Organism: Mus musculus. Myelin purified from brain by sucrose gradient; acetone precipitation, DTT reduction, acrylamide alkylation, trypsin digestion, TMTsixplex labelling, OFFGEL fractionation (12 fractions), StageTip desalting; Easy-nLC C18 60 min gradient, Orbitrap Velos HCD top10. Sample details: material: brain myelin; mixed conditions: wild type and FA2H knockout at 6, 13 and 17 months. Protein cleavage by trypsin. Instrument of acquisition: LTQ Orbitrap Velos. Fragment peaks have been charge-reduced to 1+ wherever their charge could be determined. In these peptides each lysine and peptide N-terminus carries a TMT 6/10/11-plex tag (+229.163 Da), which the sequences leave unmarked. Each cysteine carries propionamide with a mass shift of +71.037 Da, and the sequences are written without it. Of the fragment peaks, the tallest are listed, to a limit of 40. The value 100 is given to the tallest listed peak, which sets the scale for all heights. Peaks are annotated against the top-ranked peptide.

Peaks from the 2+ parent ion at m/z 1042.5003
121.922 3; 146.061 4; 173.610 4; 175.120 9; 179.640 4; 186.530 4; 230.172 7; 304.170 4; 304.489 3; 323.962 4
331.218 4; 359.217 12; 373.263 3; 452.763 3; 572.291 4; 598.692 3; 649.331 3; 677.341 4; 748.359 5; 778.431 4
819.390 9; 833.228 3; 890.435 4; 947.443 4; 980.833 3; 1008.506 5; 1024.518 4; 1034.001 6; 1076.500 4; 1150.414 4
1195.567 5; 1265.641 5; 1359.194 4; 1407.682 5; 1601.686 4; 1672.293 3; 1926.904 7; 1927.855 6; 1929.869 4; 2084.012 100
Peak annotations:
175.120 y1
778.431 y8
1008.506 y10
1265.641 y13
1407.682 y15
359.217 b1
748.359 b5
819.390 b6
890.435 b7
947.443 b8
1076.500 b9
331.218 a1
1034.001 precursor-NH3^2+
2084.012 precursor
230.172 whole tag
Assignment: ESGCAAAGETEAAAATAFR
Posterior probability: 99%
Calculated mass: 2082.9843 Da
Bonds covered: 9 of 18
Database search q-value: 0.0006
Precursor neutral mass: 2082.986 Da
Residues the ladder does not order: S2-C4, T10-E11, A12-F18